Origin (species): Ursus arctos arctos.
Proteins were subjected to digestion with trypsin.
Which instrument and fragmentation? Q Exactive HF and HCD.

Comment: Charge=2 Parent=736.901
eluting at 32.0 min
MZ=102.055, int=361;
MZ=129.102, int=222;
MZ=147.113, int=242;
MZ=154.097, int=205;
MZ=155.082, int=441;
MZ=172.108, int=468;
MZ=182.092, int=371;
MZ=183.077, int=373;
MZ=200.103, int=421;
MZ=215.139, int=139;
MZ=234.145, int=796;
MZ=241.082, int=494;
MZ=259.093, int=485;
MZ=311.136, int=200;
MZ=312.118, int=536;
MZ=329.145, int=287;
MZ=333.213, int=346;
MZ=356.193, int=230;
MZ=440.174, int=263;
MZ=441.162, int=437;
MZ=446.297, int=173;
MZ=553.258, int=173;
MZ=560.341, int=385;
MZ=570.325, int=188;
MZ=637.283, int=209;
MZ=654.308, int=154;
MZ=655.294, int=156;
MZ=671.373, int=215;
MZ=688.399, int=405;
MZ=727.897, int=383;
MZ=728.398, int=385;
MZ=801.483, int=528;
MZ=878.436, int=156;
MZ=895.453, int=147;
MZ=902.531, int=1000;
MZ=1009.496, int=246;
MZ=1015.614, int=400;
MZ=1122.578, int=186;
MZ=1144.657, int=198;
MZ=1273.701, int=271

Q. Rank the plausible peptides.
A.
1. QAEELTLQNLVSK (firm, 99%)

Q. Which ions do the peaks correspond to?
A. y8 (902.531) | y2 (234.145) | b3-NH3 (312.118) | y7 (801.483) | int. EE-H2O (241.082) | int. EE (259.093) | a2 (172.108) | b4-NH3 (441.162) | b2 (200.103) | y6 (688.399) | y9 (1015.614) | y5 (560.341) | prec-H2O^2 iso1 (728.398) | prec-H2O^2 (727.897) | b2-NH3 (183.077) | b2-H2O (182.092) | imm. E (102.055) | y3 (333.213) | b3 (329.145) | y11 (1273.701) | b4-H2O (440.174) | b9-H2O (1009.496) | y1 (147.113) | int. LQN (356.193) | y1-H2O (129.102) | y6-NH3 (671.373) | b3-H2O (311.136) | y10 (1144.657) | b10-H2O (1122.578) | b5-H2O (553.258) | y4 (446.297) | b6-NH3 (655.294) | b6-H2O (654.308) | b8-H2O (895.453) | int. LT (215.139)

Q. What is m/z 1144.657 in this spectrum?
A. The annotation at m/z 1144.657 is y10, which stands for the last 10 residues (ELTLQNLVSK), charge 1+.

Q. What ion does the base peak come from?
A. Peak at m/z 902.531, assigned y8: the last 8 residues (TLQNLVSK), charge 1+.

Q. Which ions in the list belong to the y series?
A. y1, y2, y3, y4, y5, y6, y7, y8, y9, y10 and y11.